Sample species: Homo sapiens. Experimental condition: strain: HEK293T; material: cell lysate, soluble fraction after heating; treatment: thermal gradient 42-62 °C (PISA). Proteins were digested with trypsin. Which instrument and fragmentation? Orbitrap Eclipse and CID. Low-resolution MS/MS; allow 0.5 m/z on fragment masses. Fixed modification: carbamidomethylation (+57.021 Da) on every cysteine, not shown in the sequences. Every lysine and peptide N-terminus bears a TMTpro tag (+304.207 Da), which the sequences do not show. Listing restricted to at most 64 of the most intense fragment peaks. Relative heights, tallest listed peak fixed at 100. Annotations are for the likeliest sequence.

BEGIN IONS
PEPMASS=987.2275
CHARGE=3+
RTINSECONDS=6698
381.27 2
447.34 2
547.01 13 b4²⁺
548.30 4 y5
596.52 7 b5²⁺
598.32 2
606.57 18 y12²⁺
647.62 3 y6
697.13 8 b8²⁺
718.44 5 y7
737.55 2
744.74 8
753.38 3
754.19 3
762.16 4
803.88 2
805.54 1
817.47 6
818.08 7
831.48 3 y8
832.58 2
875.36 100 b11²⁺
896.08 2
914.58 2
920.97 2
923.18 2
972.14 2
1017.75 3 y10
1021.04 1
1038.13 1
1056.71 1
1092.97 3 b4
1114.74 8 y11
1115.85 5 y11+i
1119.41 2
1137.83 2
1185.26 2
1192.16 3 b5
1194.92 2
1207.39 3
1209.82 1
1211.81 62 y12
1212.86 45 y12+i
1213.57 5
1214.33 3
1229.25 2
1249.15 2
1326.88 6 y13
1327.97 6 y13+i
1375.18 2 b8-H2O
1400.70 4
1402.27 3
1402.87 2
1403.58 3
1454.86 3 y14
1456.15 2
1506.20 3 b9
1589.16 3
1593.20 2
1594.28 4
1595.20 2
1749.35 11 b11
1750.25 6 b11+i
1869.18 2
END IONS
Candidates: {"KILEVGGSLQDPPGELAVTANSR": 0.99}
Mods: only the fixed ones
Chemical formula: C117[13C]14H221N31[15N]4O41
Monoisotopic mass: 2958.6635 Da
Protein match: Protein unc-45 homolog A (UNC45A, Q9H3U1)
Protein positions: 346-368
Protein's organism: Homo sapiens